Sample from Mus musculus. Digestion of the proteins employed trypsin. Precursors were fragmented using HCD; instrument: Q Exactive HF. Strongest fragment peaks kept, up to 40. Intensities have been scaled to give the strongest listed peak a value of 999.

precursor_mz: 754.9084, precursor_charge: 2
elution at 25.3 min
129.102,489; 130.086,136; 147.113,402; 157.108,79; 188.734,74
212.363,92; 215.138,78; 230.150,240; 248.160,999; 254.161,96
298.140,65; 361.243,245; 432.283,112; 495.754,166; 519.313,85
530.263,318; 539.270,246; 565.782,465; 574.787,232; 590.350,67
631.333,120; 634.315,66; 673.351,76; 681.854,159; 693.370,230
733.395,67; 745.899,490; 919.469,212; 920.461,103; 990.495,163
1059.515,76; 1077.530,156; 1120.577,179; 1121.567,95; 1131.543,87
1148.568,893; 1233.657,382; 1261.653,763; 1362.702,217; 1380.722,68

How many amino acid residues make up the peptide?
15 amino acid residues.

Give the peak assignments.
y1-H2O (129.102) | y1-NH3 (130.086) | y1 (147.113) | internal-IT (215.138) | y2-H2O (230.150) | y2 (248.160) | b2 (254.161) | internal-PEA (298.140) | y3 (361.243) | y4 (432.283) | b10++ (495.754) | y5 (519.313) | b11-H2O++ (530.263) | b11++ (539.270) | b12-H2O++ (565.782) | b12++ (574.787) | y6 (590.350) | b13++ (631.333) | b14++ (681.854) | b7 (693.370) | parent-H2O++ (745.899) | b9 (919.469) | b10 (990.495) | b11-H2O (1059.515) | b11 (1077.530) | a12 (1120.577) | b12-NH3 (1131.543) | b12 (1148.568) | a13 (1233.657) | b13 (1261.653) | b14 (1362.702)

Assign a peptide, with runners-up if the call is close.
RPGPPSTPEASAITK (firm, 99%)

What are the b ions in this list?
b2, b7, b9, b10, b11, b12, b13 and b14.

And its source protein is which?
Titin (Ttn, A2ASS6), residues 26690 to 26704.